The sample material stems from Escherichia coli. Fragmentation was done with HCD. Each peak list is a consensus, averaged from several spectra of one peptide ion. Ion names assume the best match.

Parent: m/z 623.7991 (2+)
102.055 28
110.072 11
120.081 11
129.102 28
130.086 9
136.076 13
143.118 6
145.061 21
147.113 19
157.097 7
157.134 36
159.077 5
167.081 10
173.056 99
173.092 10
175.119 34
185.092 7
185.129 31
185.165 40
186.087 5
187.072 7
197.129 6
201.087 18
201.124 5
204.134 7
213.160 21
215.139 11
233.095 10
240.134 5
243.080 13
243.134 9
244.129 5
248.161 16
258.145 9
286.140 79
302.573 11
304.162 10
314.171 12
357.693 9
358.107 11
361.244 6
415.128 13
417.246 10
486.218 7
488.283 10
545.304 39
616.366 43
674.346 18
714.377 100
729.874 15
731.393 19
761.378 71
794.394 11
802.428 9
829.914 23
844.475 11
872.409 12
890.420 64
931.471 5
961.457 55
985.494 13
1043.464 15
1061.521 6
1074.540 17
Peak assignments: 102.055 -> E immonium, 145.061 -> a1, 157.134 -> LA-28 internal, 159.077 -> EG-28 internal, 173.056 -> b1, 173.092 -> AE-28 internal, 175.119 -> y1, 185.129 -> LA internal, 187.072 -> EG internal, 201.087 -> AE internal, 215.139 -> IE-28 internal, 243.134 -> IE internal, 258.145 -> a2, 286.140 -> b2, 304.162 -> y2, 314.171 -> LAE internal, 417.246 -> y3, 486.218 -> b4, 488.283 -> y4, 545.304 -> y5, 674.346 -> y6, 761.378 -> y7, 872.409 -> y8-18, 890.420 -> y8, 961.457 -> y9, 1074.540 -> y10
Putative peptide: (+43.01)-ELAESEGAIER (99%)
Protein: Transaldolase B (talB, P0A870)
Protein's organism: Escherichia coli